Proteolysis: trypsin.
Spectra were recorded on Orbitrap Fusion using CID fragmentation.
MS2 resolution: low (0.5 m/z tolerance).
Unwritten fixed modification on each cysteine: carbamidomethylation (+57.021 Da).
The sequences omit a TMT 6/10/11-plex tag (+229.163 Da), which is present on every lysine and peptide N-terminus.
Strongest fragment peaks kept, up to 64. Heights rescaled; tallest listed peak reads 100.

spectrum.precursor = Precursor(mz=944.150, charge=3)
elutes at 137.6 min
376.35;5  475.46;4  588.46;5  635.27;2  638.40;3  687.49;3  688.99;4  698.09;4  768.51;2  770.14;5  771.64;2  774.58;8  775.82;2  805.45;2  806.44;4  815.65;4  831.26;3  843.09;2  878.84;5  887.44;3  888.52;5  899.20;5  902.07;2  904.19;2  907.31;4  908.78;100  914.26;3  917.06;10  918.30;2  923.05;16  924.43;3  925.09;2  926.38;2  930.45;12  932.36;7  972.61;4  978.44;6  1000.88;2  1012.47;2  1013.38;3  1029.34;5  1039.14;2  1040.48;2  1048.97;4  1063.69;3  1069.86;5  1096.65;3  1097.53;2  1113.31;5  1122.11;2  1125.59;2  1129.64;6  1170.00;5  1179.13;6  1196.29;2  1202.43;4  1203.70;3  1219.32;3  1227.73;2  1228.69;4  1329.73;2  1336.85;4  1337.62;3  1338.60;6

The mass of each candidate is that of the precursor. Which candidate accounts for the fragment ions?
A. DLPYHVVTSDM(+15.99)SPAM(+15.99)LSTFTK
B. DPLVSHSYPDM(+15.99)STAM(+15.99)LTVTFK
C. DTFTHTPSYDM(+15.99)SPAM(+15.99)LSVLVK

Candidate C: DTFTHTPSYDM(+15.99)SPAM(+15.99)LSVLVK.

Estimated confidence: near certain, 99%
Peaks accounted for: 376.35 y1, 475.46 y2, 588.46 y3, 687.49 y4, 698.09 b10++, 774.58 y5, 932.36 b6, 972.61 b15++, 1122.11 b18++